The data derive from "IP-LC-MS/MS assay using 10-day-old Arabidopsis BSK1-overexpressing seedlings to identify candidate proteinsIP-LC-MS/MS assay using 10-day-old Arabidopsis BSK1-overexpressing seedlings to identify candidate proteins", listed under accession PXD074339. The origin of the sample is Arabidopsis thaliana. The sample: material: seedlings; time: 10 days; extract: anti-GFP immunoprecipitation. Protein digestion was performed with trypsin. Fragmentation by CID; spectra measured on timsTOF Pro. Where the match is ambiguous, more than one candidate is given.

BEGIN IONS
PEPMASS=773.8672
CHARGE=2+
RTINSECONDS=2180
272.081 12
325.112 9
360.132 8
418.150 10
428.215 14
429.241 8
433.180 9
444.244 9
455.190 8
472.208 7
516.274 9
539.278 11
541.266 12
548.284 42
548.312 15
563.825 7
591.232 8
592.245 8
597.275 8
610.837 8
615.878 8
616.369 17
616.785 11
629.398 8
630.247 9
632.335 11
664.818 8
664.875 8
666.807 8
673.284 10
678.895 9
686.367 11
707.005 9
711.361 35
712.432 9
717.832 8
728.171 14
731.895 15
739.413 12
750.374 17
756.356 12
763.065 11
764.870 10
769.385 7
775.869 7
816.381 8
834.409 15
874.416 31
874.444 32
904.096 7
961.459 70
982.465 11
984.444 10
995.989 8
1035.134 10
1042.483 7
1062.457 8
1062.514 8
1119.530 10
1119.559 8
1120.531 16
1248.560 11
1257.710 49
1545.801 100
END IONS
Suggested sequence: LANEGTSYYPFER
P(correct): 90%
Also possible: none
Modifications: none | Chemical formula: C70H99N17O23 | Error: +6.4 ppm | Bond coverage: 7 of 12 | Measured neutral mass: 1545.720 Da | Order not fixed by the main ion series: L1-N3, P10-R13
Fragment annotation: y4 (548.284), y5 (711.361), y6 (874.416), y7 (961.459), y8 (1062.514), y9 (1119.530), y10 (1248.560), b4 (428.215), y11-NH3++ (673.284), prec-H2O++ (764.870)